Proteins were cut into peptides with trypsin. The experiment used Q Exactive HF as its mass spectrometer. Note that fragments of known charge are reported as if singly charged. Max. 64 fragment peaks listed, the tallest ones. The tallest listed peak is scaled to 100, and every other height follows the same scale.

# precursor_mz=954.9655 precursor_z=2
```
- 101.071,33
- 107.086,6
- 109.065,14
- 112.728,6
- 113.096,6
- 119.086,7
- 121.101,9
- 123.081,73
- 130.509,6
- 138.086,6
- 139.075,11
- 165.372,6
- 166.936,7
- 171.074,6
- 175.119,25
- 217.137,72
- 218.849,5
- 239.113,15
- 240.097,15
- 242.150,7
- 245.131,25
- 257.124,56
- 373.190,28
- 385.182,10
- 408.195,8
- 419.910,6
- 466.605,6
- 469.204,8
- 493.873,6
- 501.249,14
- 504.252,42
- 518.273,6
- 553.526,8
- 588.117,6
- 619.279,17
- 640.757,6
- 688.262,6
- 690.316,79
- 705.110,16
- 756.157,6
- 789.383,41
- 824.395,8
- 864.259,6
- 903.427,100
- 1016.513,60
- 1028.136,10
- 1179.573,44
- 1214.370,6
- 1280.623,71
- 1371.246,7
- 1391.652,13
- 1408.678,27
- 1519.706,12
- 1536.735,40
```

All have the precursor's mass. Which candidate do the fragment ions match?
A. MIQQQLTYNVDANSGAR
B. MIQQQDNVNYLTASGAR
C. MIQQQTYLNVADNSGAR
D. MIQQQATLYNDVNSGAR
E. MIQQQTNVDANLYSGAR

MIQQQTYLNVADNSGAR, choice C. For the b and y ions, the match counts are 12 for A, 8 for B, 15 for C, 9 for D and 9 for E.

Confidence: 0.99
Annotated peaks:
175.119 → y1
504.252 → y5
619.279 → y6
690.316 → y7
789.383 → y8
903.427 → y9
1016.513 → y10
1179.573 → y11
1280.623 → y12
1408.678 → y13
1536.735 → y14
245.131 → b2
373.190 → b3
501.249 → b4
1519.706 → b13
1391.652 → y13-NH3
824.395 → y15-NH3(2+)
217.137 → a2
242.150 → internal IQ
257.124 → internal QQ
385.182 → internal QQQ
101.071 → imm. Q